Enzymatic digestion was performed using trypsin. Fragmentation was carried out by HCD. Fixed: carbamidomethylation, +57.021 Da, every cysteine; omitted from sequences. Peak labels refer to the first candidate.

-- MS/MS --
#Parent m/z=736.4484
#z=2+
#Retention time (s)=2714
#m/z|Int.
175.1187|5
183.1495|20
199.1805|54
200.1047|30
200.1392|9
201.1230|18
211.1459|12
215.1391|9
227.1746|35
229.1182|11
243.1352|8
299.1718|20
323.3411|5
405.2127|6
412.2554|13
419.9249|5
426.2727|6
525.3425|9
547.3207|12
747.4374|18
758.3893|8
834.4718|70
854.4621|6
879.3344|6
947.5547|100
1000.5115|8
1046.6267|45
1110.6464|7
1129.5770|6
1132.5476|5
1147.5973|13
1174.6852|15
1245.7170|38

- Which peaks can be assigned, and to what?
  y1 (175.1187), y5 (547.3207), y7 (747.4374), y8 (834.4718), y9 (947.5547), y10 (1046.6267), y11 (1174.6852), y12 (1245.7170), b2 (227.1746), b4 (426.2727), b5 (525.3425), a2 (199.1805), internal AQ (200.1047), internal IS (201.1230), internal LT (215.1391), internal AQV (299.1718), internal IAQV (412.2554)

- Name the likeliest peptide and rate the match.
  LIAQVISSLTASLR
Certainty: very strong
Also possible: nothing close

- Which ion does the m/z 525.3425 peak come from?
  m/z 525.3425 is due to b5, that is, the first 5 residues (LIAQV), charge 1+.